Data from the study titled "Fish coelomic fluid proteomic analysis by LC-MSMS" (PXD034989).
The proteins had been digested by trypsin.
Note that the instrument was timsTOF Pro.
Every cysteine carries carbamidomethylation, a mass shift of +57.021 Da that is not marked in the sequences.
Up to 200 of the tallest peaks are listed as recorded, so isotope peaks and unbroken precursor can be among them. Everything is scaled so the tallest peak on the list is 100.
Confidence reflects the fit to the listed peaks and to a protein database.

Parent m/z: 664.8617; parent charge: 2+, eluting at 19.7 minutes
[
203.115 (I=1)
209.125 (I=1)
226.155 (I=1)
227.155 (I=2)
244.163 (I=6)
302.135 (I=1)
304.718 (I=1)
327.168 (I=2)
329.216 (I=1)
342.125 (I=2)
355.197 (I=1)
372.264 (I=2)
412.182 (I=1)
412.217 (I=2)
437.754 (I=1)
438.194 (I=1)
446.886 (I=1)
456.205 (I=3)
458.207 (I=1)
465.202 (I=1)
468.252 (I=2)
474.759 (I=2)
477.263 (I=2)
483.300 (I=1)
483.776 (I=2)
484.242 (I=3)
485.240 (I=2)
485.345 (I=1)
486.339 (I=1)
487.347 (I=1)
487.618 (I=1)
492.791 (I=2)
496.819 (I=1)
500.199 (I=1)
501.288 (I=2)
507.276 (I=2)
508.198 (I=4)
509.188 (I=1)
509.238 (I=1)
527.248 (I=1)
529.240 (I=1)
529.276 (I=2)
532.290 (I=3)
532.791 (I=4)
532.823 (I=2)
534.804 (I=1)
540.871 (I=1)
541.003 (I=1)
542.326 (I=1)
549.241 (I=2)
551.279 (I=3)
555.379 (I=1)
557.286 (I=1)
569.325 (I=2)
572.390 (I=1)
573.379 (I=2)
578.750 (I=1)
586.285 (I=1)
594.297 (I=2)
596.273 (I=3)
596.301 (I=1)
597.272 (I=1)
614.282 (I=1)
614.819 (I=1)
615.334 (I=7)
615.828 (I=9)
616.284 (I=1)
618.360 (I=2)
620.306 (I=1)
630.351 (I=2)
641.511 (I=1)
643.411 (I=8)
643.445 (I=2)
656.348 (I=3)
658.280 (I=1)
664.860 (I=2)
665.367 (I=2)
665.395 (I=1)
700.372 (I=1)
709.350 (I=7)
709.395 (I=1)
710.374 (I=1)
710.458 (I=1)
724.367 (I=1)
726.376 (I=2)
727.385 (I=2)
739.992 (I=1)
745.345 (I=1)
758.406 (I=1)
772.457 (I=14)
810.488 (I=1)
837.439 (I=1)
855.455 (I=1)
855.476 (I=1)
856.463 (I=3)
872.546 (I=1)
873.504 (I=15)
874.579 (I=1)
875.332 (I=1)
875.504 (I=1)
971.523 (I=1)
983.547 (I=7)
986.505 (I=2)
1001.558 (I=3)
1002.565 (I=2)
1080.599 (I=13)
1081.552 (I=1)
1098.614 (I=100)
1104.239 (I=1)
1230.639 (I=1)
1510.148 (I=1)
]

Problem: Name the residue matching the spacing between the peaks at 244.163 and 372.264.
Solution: Peak-to-peak difference 128.101; matches lysine (K), residue mass 128.095.

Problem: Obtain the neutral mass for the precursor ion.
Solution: Mass (neutral) 1327.709 Da, computed as (m/z − 1.00728) × 2.

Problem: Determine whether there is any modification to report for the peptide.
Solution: No, nothing to report.

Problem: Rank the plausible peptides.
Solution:
- VMPQTEASIKPK	0.99

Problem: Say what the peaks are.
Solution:
226.16: y(2)-H2O
244.16: y(2)
302.14: TEA internal
327.17: PQT internal
329.22: SIK internal
372.26: y(3)
458.21: MPQT internal
485.35: y(4)
501.29: y(9)^2
527.25: PQTEA internal
557.29: b(5)
614.28: PQTEAS internal
615.33: y(11)^2
643.41: y(6)
656.35: parent-NH3^2
772.46: y(7)
855.48: y(8)-H2O
856.46: y(8)-NH3
873.50: y(8)
983.55: y(9)-H2O
1001.56: y(9)
1002.57: y(9)+i
1080.60: y(10)-H2O
1098.61: y(10)

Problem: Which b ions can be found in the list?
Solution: b5.

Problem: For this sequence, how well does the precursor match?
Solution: The expected m/z is 664.8658, making the error -6.1 ppm.

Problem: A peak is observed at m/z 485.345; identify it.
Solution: The m/z 485.345 peak is y(4), meaning the last 4 residues (IKPK), charge 1+.